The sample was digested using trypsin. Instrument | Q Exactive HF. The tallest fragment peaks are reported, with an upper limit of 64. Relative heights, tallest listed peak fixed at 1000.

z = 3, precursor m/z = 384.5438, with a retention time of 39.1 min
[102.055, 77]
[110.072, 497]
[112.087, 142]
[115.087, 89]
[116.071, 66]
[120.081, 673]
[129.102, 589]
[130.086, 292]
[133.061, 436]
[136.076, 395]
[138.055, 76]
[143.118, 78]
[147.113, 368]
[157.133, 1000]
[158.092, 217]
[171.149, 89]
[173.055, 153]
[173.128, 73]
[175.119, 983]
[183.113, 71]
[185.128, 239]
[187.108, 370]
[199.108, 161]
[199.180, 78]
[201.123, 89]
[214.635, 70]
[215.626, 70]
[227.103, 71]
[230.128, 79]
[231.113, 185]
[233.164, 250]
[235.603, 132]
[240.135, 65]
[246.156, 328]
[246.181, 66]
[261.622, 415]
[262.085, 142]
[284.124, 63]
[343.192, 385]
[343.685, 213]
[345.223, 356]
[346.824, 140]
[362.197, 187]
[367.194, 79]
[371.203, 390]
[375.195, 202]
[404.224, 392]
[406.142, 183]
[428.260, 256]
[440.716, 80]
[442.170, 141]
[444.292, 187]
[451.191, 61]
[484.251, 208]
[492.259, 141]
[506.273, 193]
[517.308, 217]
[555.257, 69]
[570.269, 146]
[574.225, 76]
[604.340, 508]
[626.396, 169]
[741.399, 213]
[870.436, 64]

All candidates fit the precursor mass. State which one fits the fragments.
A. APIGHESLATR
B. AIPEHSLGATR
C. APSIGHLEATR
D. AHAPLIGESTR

The answer is AIPEHSLGATR, option B.

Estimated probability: 99%
Explained peaks: 102.055 = imm E, 110.072 = imm H, 112.087 = imm R-NH3, 157.133 = a2, 158.092 = y1-NH3, 175.119 = y1, 185.128 = b2, 362.197 = y7-H2O++, 371.203 = y7++, 404.224 = y4, 451.191 = PEHS internal, 484.251 = y9++, 517.308 = y5, 604.340 = y6, 741.399 = y7, 870.436 = y8